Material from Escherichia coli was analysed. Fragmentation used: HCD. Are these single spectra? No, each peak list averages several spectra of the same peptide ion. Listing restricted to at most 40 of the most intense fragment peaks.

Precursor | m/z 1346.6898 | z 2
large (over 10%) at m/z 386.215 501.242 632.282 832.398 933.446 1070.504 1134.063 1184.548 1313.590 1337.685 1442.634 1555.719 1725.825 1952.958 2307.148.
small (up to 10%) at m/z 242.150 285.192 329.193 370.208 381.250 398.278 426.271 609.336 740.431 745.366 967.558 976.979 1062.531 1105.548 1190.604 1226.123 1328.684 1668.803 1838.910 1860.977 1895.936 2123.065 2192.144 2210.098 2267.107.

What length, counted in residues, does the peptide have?
It has 28 residues.

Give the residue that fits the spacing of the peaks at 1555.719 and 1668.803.
The distance between the peaks is 113.084, which fits the residue mass of leucine or isoleucine (L/I), 113.084.

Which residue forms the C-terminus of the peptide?
The residue is arginine (R).

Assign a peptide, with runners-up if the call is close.
IGAAIGSGIGGLGLIEENHTSLMN[+0.9840]GGPR - high

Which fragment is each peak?
386.215: y4+, 501.242: y5+, 1952.958: y19+, 1725.825: y16+, 1442.634: y13+, 1337.685: precursor-H2O++, 832.398: y8+, 933.446: y9+, 2307.148: b24+, 1555.719: y14+, 1134.063: y23++, 1184.548: y11+, 632.282: y6+, 1070.504: y10+, 1313.590: y12+, 2267.107: y23+, 609.336: b8-H2O+, 1190.604: y24++, 242.150: b3+, 1895.936: y18+, 398.278: a5+, 740.431: b9+, 745.366: y7+, 2192.144: b23+, 2123.065: y21+, 426.271: b5+, 976.979: y19++, 1668.803: y15+, 1105.548: y22++, 967.558: b12+, 329.193: y3+, 1838.910: y17+, 1226.123: y25++, 2210.098: y22+, 1860.977: b20+

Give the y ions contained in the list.
y3, y4, y5, y6, y7, y8, y9, y10, y11, y12, y13, y14, y15, y16, y17, y18, y19, y21, y22, y23, y24 and y25.

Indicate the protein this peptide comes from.
3-oxoacyl-[acyl-carrier-protein] synthase 2 (fabF, P0AAI5), residues 101 to 128.

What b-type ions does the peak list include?
b3, b5, b9, b12, b20, b23 and b24.

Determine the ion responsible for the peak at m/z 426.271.
That's b5+ at m/z 426.271, in other words the first 5 residues (IGAAI), charge 1+.